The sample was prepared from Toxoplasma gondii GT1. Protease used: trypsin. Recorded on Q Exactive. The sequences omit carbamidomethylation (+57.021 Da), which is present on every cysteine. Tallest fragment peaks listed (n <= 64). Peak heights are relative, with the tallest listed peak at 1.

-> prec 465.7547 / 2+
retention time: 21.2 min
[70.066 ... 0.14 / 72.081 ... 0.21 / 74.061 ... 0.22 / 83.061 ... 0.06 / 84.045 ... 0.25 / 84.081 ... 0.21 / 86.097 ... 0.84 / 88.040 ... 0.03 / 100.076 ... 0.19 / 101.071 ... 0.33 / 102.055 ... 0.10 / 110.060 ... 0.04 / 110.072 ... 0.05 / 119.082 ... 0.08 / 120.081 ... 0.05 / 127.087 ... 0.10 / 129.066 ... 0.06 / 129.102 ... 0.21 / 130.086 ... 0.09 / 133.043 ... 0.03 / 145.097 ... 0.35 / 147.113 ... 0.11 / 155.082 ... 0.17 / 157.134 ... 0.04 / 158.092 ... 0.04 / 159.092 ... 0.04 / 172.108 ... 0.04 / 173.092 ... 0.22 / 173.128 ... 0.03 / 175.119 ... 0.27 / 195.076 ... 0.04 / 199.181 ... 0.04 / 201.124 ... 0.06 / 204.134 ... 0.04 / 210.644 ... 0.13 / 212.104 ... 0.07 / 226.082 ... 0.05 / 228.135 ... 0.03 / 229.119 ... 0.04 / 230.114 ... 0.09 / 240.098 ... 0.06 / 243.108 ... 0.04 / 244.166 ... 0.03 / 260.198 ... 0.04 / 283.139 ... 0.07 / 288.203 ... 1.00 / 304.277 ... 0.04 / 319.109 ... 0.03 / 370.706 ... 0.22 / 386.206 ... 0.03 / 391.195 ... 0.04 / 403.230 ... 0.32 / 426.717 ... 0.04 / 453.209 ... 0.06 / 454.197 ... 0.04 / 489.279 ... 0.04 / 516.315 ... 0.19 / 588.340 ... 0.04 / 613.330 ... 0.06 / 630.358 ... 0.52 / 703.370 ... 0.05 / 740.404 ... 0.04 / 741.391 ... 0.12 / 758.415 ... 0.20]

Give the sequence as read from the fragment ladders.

The precursor at m/z 465.7547 with charge 2+ has a neutral mass of 929.495 Da.

The y series is read from the C-terminus and starts from water plus a proton (19.018):
y1 175.119: +156.101 = R
y2 288.203: +113.084 = L/I
y3 403.230: +115.027 = D
y4 516.315: +113.085 = L/I
y5 630.358: +114.043 = N
y6 758.415: +128.057 = Q
Last y -> MH+ (whole peptide): 172.09 = tentatively A + T, order unknown

So far the sequence reads [172.09 Da]QNLDLR, with masses in place of the unread parts. L stands for leucine or isoleucine, which have the same mass.

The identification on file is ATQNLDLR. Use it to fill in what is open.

- AT: calculated 172.085, observed 172.09
Total: 929.493 Da calculated, 929.495 Da from the precursor.

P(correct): 99%
Peak identities: 288.203 -> y2; 86.097 -> immonium L/I; 630.358 -> y5; 145.097 -> a2; 101.071 -> immonium Q; 403.230 -> y3; 175.119 -> y1; 84.045 -> immonium Q-NH3; 370.706 -> y6-H2O++; 74.061 -> immonium T; 173.092 -> b2; 758.415 -> y6; 516.315 -> y4; 155.082 -> b2-H2O; 741.391 -> y6-NH3; 230.114 -> internal TQ; 212.104 -> internal TQ-H2O; 283.139 -> b3-H2O; 613.330 -> y5-NH3; 201.124 -> internal LD-CO; 740.404 -> y6-H2O; 243.108 -> internal QN; 229.119 -> internal LD; 158.092 -> y1-NH3; 228.135 -> internal NL; 386.206 -> y3-NH3; 88.040 -> immonium D